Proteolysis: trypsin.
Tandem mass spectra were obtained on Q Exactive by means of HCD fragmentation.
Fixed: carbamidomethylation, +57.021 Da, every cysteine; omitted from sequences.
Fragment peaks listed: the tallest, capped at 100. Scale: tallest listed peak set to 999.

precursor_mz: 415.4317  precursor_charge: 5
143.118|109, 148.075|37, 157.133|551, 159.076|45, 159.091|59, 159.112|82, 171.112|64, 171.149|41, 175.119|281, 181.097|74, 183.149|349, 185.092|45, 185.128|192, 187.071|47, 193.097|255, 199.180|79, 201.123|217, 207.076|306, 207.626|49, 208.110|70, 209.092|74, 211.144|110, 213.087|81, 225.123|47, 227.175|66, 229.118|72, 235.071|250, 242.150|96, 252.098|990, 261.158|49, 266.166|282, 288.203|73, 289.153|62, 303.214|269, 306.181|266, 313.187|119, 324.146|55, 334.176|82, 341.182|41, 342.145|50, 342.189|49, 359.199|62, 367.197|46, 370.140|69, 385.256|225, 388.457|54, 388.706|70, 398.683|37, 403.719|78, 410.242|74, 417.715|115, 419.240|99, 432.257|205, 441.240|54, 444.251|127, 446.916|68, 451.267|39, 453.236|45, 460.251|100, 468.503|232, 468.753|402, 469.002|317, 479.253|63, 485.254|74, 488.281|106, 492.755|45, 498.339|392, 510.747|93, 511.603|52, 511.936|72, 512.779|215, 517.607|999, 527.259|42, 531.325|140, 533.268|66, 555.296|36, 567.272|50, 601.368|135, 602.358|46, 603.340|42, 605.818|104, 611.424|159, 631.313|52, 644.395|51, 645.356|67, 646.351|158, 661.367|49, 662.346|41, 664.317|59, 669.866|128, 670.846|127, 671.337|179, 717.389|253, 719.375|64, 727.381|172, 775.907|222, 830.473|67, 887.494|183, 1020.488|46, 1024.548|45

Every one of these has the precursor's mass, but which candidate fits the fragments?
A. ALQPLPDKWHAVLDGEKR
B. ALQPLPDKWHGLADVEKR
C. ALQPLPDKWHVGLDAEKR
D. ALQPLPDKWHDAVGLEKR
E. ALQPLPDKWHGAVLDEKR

Best fit: B
Matched b and y ion counts: 21 for A, 25 for B, 19 for C, 20 for D and 20 for E.

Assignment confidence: confident
Annotated peaks: a2 at 157.133, Imm-W at 159.091, y1 at 175.119, b2 at 185.128, y3-H2O(2+) at 207.626, internal GLA at 242.150, y4(2+) at 266.166, y2 at 303.214, b3 at 313.187, internal PDK at 341.182, y9(3+) at 342.189, y6(2+) at 359.199, b4 at 410.242, y3 at 432.257, y8(2+) at 444.251, y11(3+) at 446.916, y12(3+) at 485.254, y9(2+) at 512.779, y13(3+) at 517.607, internal PDKW at 527.259, y4 at 531.325, y14(3+) at 555.296, y10(2+) at 605.818, y5 at 646.351, internal PDKWH at 664.317, y11(2+) at 669.866, y6 at 717.389, y12(2+) at 727.381, y13(2+) at 775.907, y7 at 830.473, y8 at 887.494, y9 at 1024.548